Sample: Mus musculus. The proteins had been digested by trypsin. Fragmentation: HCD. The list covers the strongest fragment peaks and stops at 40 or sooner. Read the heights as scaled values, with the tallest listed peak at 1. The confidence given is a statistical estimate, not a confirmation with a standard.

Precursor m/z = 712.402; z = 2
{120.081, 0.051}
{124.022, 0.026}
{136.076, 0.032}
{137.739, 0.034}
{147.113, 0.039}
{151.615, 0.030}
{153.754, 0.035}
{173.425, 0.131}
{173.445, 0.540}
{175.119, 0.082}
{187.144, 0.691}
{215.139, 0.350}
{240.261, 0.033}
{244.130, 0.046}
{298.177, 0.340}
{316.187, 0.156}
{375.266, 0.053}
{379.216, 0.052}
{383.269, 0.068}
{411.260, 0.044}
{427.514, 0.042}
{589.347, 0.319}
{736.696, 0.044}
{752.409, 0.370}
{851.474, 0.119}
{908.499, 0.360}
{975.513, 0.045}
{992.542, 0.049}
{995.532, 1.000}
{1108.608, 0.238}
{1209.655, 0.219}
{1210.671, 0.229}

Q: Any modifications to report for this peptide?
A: No.

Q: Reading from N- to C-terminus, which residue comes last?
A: Arginine (R).

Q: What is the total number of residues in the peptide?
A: Its length is 13 residues.

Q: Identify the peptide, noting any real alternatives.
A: {"TLTISGVYPLFGR": "near certain"}

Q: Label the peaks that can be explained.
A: 175.119 (y1) | 589.347 (y5) | 752.409 (y6) | 851.474 (y7) | 908.499 (y8) | 995.532 (y9) | 1108.608 (y10) | 1209.655 (y11) | 215.139 (b2) | 316.187 (b3) | 298.177 (b3-H2O) | 411.260 (b4-H2O) | 187.144 (a2) | 244.130 (internal SGV) | 120.081 (immonium F) | 136.076 (immonium Y)

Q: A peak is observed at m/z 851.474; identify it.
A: The ion at m/z 851.474 is y7, corresponding to the last 7 residues (VYPLFGR), charge 1+.

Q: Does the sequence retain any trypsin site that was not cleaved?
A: Missed sites: 0.